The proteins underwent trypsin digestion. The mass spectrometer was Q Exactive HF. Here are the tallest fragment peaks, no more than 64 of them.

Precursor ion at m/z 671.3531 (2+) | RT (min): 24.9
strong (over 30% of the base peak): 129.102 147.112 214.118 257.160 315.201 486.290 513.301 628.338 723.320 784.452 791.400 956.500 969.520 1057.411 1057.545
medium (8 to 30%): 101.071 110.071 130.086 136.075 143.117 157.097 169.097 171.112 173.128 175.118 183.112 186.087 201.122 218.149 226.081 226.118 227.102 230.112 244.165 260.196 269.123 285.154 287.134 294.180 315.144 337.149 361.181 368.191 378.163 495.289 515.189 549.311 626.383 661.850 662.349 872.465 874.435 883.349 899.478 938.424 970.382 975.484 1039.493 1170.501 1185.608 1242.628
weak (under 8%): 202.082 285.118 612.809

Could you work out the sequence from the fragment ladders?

With a charge of 2+, the precursor at m/z 671.3531 amounts to 1340.692 Da as a neutral molecule.

y series, C-terminal end first, starting from the mass of water plus a proton (19.018):
y1 147.112: +128.094 = K
y2 218.149: +71.037 = A
y3 315.201: +97.052 = P
y5 513.301: +198.100 = a gap that could be P + T
y6 626.383: +113.082 = L/I
y8 784.452: +158.069 = a gap that could be A + S, or G + T
y9 899.478: +115.026 = D
y10 956.500: +57.022 = G
y11 1057.545: +101.045 = T
y 1185.608: +128.063 = a gap that could be Q, or A + G
y 1242.628: +57.020 = G
MH+ - last y ion: 99.07 = V

The b ladder begins at 1.007 (a proton) and is read from the N-terminus:
b 157.097: +156.090 = a gap that could be R, or G + V
b 214.118: +57.021 = G
b 285.154: +71.036 = A

Together the steps give VGGATGD[158.069]L[198.100]PAK, with each open stretch written as its mass. Each L may be isoleucine.

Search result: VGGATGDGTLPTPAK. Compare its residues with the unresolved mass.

158.069 Da is GT, whose residues add up to 158.069.
198.100 Da is PT, whose residues add up to 198.100.
The whole peptide comes to 1340.694 Da, against 1340.692 measured.

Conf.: 0.99
Assigned peaks: 129.102 a2 | 513.301 y5 | 315.201 y3 | 956.500 y10 | 1057.545 y11 | 214.118 b3 | 784.452 y8 | 147.112 y1 | 257.160 a4 | 899.478 y9 | 157.097 b2 | 1242.628 y14 | 662.349 p-H2O++ | 201.122 y2-NH3 | 626.383 y6 | 285.154 b4 | 130.086 y1-NH3 | 368.191 b5-H2O | 230.112 internal GAT | 1185.608 y13 | 495.289 y5-H2O | 186.087 internal GGA | 287.134 internal GGAT | 169.097 internal PA | 218.149 y2 | 612.809 y14-H2O++